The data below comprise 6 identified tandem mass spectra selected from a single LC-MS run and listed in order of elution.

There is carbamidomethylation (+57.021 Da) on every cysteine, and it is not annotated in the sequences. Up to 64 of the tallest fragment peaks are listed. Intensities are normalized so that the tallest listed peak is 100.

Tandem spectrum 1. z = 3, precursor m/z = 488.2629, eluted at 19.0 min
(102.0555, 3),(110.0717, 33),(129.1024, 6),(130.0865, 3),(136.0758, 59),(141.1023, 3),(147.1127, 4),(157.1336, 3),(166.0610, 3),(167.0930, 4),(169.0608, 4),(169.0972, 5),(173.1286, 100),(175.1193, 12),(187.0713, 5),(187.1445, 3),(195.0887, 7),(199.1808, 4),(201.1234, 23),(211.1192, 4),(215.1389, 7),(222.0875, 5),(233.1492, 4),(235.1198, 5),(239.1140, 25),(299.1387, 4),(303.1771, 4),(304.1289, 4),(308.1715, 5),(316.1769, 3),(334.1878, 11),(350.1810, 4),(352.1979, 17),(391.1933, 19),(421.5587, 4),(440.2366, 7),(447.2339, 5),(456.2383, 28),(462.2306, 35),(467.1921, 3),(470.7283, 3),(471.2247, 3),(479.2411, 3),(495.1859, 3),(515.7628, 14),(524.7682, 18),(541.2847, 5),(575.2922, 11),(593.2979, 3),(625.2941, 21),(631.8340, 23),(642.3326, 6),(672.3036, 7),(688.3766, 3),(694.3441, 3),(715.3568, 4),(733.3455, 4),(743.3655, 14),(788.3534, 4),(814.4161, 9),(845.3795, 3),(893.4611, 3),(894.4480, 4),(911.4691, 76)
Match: SLITHPATTTHQR, probability 99%
Matched peaks:
(102.0555, 3) [unknown],(110.0717, 33) [immonium H],(129.1024, 6) [unknown],(130.0865, 3) [unknown],(136.0758, 59) [unknown],(141.1023, 3) [internal PA-28],(147.1127, 4) [unknown],(157.1336, 3) [unknown],(166.0610, 3) [unknown],(167.0930, 4) [unknown],(169.0608, 4) [unknown],(169.0972, 5) [internal PA],(173.1286, 100) [a2],(175.1193, 12) [y1],(187.0713, 5) [unknown],(187.1445, 3) [internal IT-28],(195.0887, 7) [unknown],(199.1808, 4) [unknown],(201.1234, 23) [b2],(211.1192, 4) [internal TH-28],(215.1389, 7) [internal IT],(222.0875, 5) [unknown],(233.1492, 4) [unknown],(235.1198, 5) [internal HP],(239.1140, 25) [internal TH],(299.1387, 4) [unknown],(303.1771, 4) [y2],(304.1289, 4) [unknown],(308.1715, 5) [unknown],(316.1769, 3) [unknown],(334.1878, 11) [internal ITH-18],(350.1810, 4) [unknown],(352.1979, 17) [internal ITH],(391.1933, 19) [unknown],(421.5587, 4) [y11^3],(440.2366, 7) [y3],(447.2339, 5) [y8-18^2],(456.2383, 28) [y8^2],(462.2306, 35) [unknown],(467.1921, 3) [unknown],(470.7283, 3) [unknown],(471.2247, 3) [unknown],(479.2411, 3) [unknown],(495.1859, 3) [unknown],(515.7628, 14) [y9-18^2],(524.7682, 18) [y9^2],(541.2847, 5) [y4],(575.2922, 11) [y10^2],(593.2979, 3) [unknown],(625.2941, 21) [unknown],(631.8340, 23) [y11^2],(642.3326, 6) [y5],(672.3036, 7) [unknown],(688.3766, 3) [y12^2],(694.3441, 3) [unknown],(715.3568, 4) [unknown],(733.3455, 4) [unknown],(743.3655, 14) [unknown],(788.3534, 4) [unknown],(814.4161, 9) [y7],(845.3795, 3) [unknown],(893.4611, 3) [y8-18],(894.4480, 4) [y8-17],(911.4691, 76) [y8]

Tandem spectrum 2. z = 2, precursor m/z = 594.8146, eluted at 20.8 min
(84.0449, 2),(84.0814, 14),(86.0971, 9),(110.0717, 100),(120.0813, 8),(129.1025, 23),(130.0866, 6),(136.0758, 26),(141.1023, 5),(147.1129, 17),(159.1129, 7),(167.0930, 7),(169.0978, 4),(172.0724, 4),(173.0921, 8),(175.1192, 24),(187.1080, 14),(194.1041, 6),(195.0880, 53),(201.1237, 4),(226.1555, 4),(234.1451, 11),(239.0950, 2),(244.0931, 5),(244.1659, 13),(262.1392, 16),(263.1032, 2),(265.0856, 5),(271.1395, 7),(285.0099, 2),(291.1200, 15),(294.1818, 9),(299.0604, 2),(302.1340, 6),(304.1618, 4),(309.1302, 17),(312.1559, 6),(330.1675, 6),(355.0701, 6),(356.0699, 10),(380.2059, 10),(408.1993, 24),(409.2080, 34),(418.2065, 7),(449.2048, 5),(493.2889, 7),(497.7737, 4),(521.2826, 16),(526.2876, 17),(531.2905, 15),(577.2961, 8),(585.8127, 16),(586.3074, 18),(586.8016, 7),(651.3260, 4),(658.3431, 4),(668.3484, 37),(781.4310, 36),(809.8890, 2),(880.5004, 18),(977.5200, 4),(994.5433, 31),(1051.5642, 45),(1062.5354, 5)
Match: HGNVIHLNER, probability 99%
Matched peaks:
(84.0449, 2) [immonium E-18],(84.0814, 14) [unknown],(86.0971, 9) [immonium L/I],(110.0717, 100) [immonium H],(120.0813, 8) [unknown],(129.1025, 23) [unknown],(130.0866, 6) [unknown],(136.0758, 26) [unknown],(141.1023, 5) [unknown],(147.1129, 17) [unknown],(159.1129, 7) [unknown],(167.0930, 7) [a2],(169.0978, 4) [unknown],(172.0724, 4) [internal GN],(173.0921, 8) [unknown],(175.1192, 24) [y1],(187.1080, 14) [unknown],(194.1041, 6) [unknown],(195.0880, 53) [b2],(201.1237, 4) [unknown],(226.1555, 4) [unknown],(234.1451, 11) [unknown],(239.0950, 2) [unknown],(244.0931, 5) [internal NE],(244.1659, 13) [unknown],(262.1392, 16) [unknown],(263.1032, 2) [unknown],(265.0856, 5) [unknown],(271.1395, 7) [internal GNV],(285.0099, 2) [unknown],(291.1200, 15) [b3-18],(294.1818, 9) [unknown],(299.0604, 2) [unknown],(302.1340, 6) [unknown],(304.1618, 4) [y2],(309.1302, 17) [b3],(312.1559, 6) [unknown],(330.1675, 6) [unknown],(355.0701, 6) [unknown],(356.0699, 10) [unknown],(380.2059, 10) [a4],(408.1993, 24) [b4],(409.2080, 34) [unknown],(418.2065, 7) [y3],(449.2048, 5) [unknown],(493.2889, 7) [a5],(497.7737, 4) [y8^2],(521.2826, 16) [b5],(526.2876, 17) [y9^2],(531.2905, 15) [y4],(577.2961, 8) [unknown],(585.8127, 16) [p-18^2],(586.3074, 18) [p-17^2],(586.8016, 7) [unknown],(651.3260, 4) [y5-17],(658.3431, 4) [b6],(668.3484, 37) [y5],(781.4310, 36) [y6],(809.8890, 2) [unknown],(880.5004, 18) [y7],(977.5200, 4) [y8-17],(994.5433, 31) [y8],(1051.5642, 45) [y9],(1062.5354, 5) [unknown]

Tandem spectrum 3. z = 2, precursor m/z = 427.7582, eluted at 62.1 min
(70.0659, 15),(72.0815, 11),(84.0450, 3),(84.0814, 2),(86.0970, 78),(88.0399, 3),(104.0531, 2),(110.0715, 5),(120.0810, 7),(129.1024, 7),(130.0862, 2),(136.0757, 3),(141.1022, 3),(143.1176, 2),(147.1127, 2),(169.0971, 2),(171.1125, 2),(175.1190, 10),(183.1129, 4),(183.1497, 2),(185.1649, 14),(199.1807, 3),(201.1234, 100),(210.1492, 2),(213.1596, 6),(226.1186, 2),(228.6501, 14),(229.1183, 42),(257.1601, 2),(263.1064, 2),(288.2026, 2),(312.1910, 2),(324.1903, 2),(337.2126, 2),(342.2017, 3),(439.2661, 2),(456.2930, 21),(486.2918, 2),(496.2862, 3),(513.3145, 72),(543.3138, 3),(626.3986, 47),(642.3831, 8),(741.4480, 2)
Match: DLLGPALR, probability 99%
Matched peaks:
(70.0659, 15) [immonium P],(72.0815, 11) [unknown],(84.0450, 3) [unknown],(84.0814, 2) [unknown],(86.0970, 78) [immonium L/I],(88.0399, 3) [a1],(104.0531, 2) [unknown],(110.0715, 5) [unknown],(120.0810, 7) [unknown],(129.1024, 7) [unknown],(130.0862, 2) [unknown],(136.0757, 3) [unknown],(141.1022, 3) [internal PA-28],(143.1176, 2) [internal LG-28],(147.1127, 2) [unknown],(169.0971, 2) [internal PA],(171.1125, 2) [internal LG],(175.1190, 10) [y1],(183.1129, 4) [unknown],(183.1497, 2) [unknown],(185.1649, 14) [unknown],(199.1807, 3) [unknown],(201.1234, 100) [a2],(210.1492, 2) [unknown],(213.1596, 6) [unknown],(226.1186, 2) [internal GPA],(228.6501, 14) [y4^2],(229.1183, 42) [b2],(257.1601, 2) [y5^2],(263.1064, 2) [unknown],(288.2026, 2) [y2],(312.1910, 2) [unknown],(324.1903, 2) [b3-18],(337.2126, 2) [unknown],(342.2017, 3) [b3],(439.2661, 2) [y4-17],(456.2930, 21) [y4],(486.2918, 2) [unknown],(496.2862, 3) [unknown],(513.3145, 72) [y5],(543.3138, 3) [unknown],(626.3986, 47) [y6],(642.3831, 8) [unknown],(741.4480, 2) [unknown]

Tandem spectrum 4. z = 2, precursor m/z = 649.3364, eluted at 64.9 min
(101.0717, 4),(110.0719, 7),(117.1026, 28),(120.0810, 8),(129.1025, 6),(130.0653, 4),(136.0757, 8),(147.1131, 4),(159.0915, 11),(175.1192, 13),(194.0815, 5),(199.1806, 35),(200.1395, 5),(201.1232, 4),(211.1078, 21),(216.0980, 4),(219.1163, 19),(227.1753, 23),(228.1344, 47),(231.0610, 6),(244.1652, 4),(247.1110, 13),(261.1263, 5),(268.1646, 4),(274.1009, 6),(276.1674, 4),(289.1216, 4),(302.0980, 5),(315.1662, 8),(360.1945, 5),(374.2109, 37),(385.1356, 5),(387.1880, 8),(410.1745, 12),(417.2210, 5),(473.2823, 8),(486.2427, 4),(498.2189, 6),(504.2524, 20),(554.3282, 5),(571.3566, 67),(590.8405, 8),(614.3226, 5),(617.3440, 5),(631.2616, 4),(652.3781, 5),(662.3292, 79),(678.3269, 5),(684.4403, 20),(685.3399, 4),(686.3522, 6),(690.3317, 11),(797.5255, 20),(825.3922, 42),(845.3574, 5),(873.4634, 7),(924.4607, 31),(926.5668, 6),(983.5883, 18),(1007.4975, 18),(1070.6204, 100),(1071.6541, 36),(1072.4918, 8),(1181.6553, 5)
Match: LIM(ox)VYPMTTGR, probability 98%
Matched peaks:
(101.0717, 4) [unknown],(110.0719, 7) [unknown],(117.1026, 28) [unknown],(120.0810, 8) [unknown],(129.1025, 6) [unknown],(130.0653, 4) [unknown],(136.0757, 8) [immonium Y],(147.1131, 4) [unknown],(159.0915, 11) [unknown],(175.1192, 13) [y1],(194.0815, 5) [unknown],(199.1806, 35) [a2],(200.1395, 5) [unknown],(201.1232, 4) [unknown],(211.1078, 21) [unknown],(216.0980, 4) [unknown],(219.1163, 19) [unknown],(227.1753, 23) [b2],(228.1344, 47) [unknown],(231.0610, 6) [unknown],(244.1652, 4) [unknown],(247.1110, 13) [unknown],(261.1263, 5) [unknown],(268.1646, 4) [unknown],(274.1009, 6) [unknown],(276.1674, 4) [unknown],(289.1216, 4) [unknown],(302.0980, 5) [unknown],(315.1662, 8) [unknown],(360.1945, 5) [internal IM(ox)V],(374.2109, 37) [b3],(385.1356, 5) [unknown],(387.1880, 8) [unknown],(410.1745, 12) [internal M(ox)VY],(417.2210, 5) [unknown],(473.2823, 8) [b4],(486.2427, 4) [unknown],(498.2189, 6) [unknown],(504.2524, 20) [unknown],(554.3282, 5) [unknown],(571.3566, 67) [unknown],(590.8405, 8) [unknown],(614.3226, 5) [unknown],(617.3440, 5) [unknown],(631.2616, 4) [unknown],(652.3781, 5) [unknown],(662.3292, 79) [y6],(678.3269, 5) [unknown],(684.4403, 20) [unknown],(685.3399, 4) [unknown],(686.3522, 6) [unknown],(690.3317, 11) [unknown],(797.5255, 20) [unknown],(825.3922, 42) [y7],(845.3574, 5) [unknown],(873.4634, 7) [unknown],(924.4607, 31) [y8],(926.5668, 6) [unknown],(983.5883, 18) [unknown],(1007.4975, 18) [y9-64],(1070.6204, 100) [unknown],(1071.6541, 36) [unknown],(1072.4918, 8) [unknown],(1181.6553, 5) [unknown]

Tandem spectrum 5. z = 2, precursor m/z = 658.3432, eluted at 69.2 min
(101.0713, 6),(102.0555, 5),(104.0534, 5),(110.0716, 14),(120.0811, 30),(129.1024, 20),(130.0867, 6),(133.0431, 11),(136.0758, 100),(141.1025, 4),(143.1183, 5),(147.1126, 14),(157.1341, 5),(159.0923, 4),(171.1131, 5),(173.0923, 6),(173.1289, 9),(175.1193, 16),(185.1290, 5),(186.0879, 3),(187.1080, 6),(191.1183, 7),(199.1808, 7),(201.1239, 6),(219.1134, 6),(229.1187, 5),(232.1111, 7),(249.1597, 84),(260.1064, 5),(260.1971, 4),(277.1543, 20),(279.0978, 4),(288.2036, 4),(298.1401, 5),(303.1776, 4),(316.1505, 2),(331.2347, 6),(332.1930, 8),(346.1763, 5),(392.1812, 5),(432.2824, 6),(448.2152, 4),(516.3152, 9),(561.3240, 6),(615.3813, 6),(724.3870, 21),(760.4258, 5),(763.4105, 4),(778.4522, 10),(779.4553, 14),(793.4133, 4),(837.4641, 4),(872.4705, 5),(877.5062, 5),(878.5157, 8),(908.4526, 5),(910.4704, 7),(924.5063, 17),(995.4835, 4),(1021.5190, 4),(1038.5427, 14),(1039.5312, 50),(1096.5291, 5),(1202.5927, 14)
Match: LYDSLYETALK, probability 99%
Matched peaks:
(101.0713, 6) [unknown],(102.0555, 5) [immonium E],(104.0534, 5) [unknown],(110.0716, 14) [unknown],(120.0811, 30) [unknown],(129.1024, 20) [y1-18],(130.0867, 6) [y1-17],(133.0431, 11) [unknown],(136.0758, 100) [immonium Y],(141.1025, 4) [unknown],(143.1183, 5) [unknown],(147.1126, 14) [y1],(157.1341, 5) [internal AL-28],(159.0923, 4) [unknown],(171.1131, 5) [unknown],(173.0923, 6) [internal TA],(173.1289, 9) [internal SL-28],(175.1193, 16) [unknown],(185.1290, 5) [internal AL],(186.0879, 3) [unknown],(187.1080, 6) [unknown],(191.1183, 7) [unknown],(199.1808, 7) [unknown],(201.1239, 6) [internal SL],(219.1134, 6) [unknown],(229.1187, 5) [unknown],(232.1111, 7) [unknown],(249.1597, 84) [a2],(260.1064, 5) [unknown],(260.1971, 4) [y2],(277.1543, 20) [b2],(279.0978, 4) [internal YD],(288.2036, 4) [unknown],(298.1401, 5) [internal DSL-18],(303.1776, 4) [unknown],(316.1505, 2) [internal DSL],(331.2347, 6) [y3],(332.1930, 8) [unknown],(346.1763, 5) [unknown],(392.1812, 5) [b3],(432.2824, 6) [y4],(448.2152, 4) [unknown],(516.3152, 9) [unknown],(561.3240, 6) [y5],(615.3813, 6) [unknown],(724.3870, 21) [y6],(760.4258, 5) [unknown],(763.4105, 4) [unknown],(778.4522, 10) [unknown],(779.4553, 14) [unknown],(793.4133, 4) [unknown],(837.4641, 4) [y7],(872.4705, 5) [unknown],(877.5062, 5) [unknown],(878.5157, 8) [unknown],(908.4526, 5) [unknown],(910.4704, 7) [unknown],(924.5063, 17) [y8],(995.4835, 4) [unknown],(1021.5190, 4) [y9-18],(1038.5427, 14) [unknown],(1039.5312, 50) [y9],(1096.5291, 5) [unknown],(1202.5927, 14) [y10]

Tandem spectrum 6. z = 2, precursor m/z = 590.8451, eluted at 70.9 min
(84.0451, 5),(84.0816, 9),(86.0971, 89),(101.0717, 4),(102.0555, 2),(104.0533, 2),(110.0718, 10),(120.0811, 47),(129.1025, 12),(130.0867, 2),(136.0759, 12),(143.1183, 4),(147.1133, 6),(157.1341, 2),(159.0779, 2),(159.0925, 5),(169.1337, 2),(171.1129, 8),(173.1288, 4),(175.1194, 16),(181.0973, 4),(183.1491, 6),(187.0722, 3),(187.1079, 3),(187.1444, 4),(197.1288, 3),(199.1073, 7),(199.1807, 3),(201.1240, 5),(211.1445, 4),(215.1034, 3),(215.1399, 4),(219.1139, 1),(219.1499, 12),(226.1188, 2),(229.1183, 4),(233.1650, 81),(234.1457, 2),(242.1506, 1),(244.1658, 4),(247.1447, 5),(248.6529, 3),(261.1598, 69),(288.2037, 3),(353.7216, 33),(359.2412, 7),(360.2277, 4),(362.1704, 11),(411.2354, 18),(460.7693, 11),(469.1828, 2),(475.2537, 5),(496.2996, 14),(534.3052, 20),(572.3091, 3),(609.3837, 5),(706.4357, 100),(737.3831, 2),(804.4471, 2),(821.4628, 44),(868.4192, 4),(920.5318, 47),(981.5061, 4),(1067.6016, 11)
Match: IFVDPIHALR, probability 99%
Matched peaks:
(84.0451, 5) [unknown],(84.0816, 9) [unknown],(86.0971, 89) [immonium L/I],(101.0717, 4) [unknown],(102.0555, 2) [unknown],(104.0533, 2) [unknown],(110.0718, 10) [immonium H],(120.0811, 47) [immonium F],(129.1025, 12) [unknown],(130.0867, 2) [unknown],(136.0759, 12) [unknown],(143.1183, 4) [unknown],(147.1133, 6) [unknown],(157.1341, 2) [unknown],(159.0779, 2) [unknown],(159.0925, 5) [unknown],(169.1337, 2) [unknown],(171.1129, 8) [unknown],(173.1288, 4) [unknown],(175.1194, 16) [y1],(181.0973, 4) [unknown],(183.1491, 6) [internal PI-28],(187.0722, 3) [unknown],(187.1079, 3) [internal VD-28],(187.1444, 4) [unknown],(197.1288, 3) [unknown],(199.1073, 7) [unknown],(199.1807, 3) [unknown],(201.1240, 5) [unknown],(211.1445, 4) [internal PI],(215.1034, 3) [internal VD],(215.1399, 4) [unknown],(219.1139, 1) [unknown],(219.1499, 12) [internal FV-28],(226.1188, 2) [unknown],(229.1183, 4) [unknown],(233.1650, 81) [a2],(234.1457, 2) [unknown],(242.1506, 1) [unknown],(244.1658, 4) [unknown],(247.1447, 5) [internal FV],(248.6529, 3) [unknown],(261.1598, 69) [b2],(288.2037, 3) [y2],(353.7216, 33) [y6^2],(359.2412, 7) [y3],(360.2277, 4) [b3],(362.1704, 11) [internal FVD],(411.2354, 18) [y7^2],(460.7693, 11) [y8^2],(469.1828, 2) [unknown],(475.2537, 5) [b4],(496.2996, 14) [y4],(534.3052, 20) [y9^2],(572.3091, 3) [b5],(609.3837, 5) [y5],(706.4357, 100) [y6],(737.3831, 2) [unknown],(804.4471, 2) [b7-18],(821.4628, 44) [y7],(868.4192, 4) [unknown],(920.5318, 47) [y8],(981.5061, 4) [unknown],(1067.6016, 11) [y9]

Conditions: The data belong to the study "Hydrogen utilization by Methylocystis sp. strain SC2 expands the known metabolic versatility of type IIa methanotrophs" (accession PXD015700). The sample was sourced from Methylocystis hydrogenophila. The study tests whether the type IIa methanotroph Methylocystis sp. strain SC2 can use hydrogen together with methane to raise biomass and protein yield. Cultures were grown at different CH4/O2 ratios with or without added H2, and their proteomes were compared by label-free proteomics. Sample conditions: strain: SC2; material: cells. For digestion, trypsin was used. The spectra were recorded on Q Exactive.